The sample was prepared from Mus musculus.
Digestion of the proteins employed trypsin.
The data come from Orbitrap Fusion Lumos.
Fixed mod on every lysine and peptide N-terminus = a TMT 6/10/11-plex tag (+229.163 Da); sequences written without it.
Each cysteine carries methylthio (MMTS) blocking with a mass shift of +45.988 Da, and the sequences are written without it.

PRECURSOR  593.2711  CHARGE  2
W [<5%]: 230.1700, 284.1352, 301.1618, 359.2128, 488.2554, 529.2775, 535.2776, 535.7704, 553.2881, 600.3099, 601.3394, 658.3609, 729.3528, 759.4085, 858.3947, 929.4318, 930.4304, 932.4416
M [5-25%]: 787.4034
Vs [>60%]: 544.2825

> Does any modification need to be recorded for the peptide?
Yes. What should be reported: phosphorylation on S7.

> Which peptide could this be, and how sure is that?
EELGEGS(ph)R
Chance of being right: 99%

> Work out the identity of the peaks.
230.1700 cleaved tag | 301.1618 y3-H3PO4+ | 359.2128 b1+ | 488.2554 b2+ | 544.2825 p-H3PO4++ | 600.3099 y6-H3PO4+ | 601.3394 b3+ | 658.3609 b4+ | 729.3528 y7-H3PO4+ | 759.4085 a5+ | 787.4034 b5+

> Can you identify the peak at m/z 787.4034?
At m/z 787.4034 the ion is b5+, which denotes the first 5 residues (EELGE), charge 1+.